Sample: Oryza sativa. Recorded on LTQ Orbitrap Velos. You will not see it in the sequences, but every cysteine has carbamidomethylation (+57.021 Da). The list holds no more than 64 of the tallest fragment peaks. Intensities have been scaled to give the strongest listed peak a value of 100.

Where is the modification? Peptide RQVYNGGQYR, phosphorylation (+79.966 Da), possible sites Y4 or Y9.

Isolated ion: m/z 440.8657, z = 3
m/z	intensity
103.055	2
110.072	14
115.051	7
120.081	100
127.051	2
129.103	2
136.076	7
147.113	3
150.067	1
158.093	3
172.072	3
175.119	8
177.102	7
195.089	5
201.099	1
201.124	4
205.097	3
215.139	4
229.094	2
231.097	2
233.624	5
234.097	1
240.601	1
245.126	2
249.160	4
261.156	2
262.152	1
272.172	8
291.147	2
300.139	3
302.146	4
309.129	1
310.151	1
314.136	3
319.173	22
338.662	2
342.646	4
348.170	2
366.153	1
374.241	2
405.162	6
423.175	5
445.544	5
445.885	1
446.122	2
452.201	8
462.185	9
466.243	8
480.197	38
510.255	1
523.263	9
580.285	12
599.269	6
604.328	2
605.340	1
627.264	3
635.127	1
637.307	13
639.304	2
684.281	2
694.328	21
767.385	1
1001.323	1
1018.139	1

It is Y4, and not Y9, that fits y4 at 523.263, y5 at 580.285 and y6 at 694.328. Y4 is the modified position, so the peptide reads RQVY(ph)NGGQYR.

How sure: 99%
Fragment ions: immonium Y = 136.076, y1-NH3 = 158.093, y1 = 175.119, y3^2 = 233.624, b4^2 = 314.136, y3 = 466.243, y4 = 523.263, y5 = 580.285, a4 = 599.269, b4 = 627.264, y6 = 694.328